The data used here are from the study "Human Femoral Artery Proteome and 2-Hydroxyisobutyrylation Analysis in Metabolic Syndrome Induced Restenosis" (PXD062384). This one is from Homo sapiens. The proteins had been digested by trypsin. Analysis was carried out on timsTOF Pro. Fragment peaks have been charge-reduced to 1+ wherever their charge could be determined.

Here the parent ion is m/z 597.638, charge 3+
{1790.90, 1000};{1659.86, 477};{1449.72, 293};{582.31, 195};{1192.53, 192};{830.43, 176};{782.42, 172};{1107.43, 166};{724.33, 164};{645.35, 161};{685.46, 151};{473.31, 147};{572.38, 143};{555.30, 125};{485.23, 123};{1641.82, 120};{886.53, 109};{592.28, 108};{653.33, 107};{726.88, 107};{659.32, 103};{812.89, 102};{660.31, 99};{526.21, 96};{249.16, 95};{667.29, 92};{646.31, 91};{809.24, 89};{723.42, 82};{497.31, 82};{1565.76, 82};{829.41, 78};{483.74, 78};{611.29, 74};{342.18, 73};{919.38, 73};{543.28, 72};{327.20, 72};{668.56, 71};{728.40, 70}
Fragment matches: 473.31: y5, 572.38: y6, 685.46: y7, 886.53: y10, 645.35: y13^2, 1449.72: y14, 1659.86: y16, 830.43: y16^2, 342.18: b3, 1641.82: y16-18, 1790.90: p, 327.20: internal GIVG
Leading candidate: MPLC[Carbamidomethyl]DKC[Carbamidomethyl]GSGIVGAVVK
Chance of being right: 0.90
Modifications: carbamidomethylation on C4 and carbamidomethylation on C7 | Theoretical neutral mass: 1789.8889 Da | Intensity explained: 49% | Protein: PDZ and LIM domain protein 3 (PDLIM3, Q53GG5) | Protein's organism: Homo sapiens | Observed mass: 1789.892 Da | Order not shown by the fragments: P2-L3, D5-C7, G8-G10, G13-K17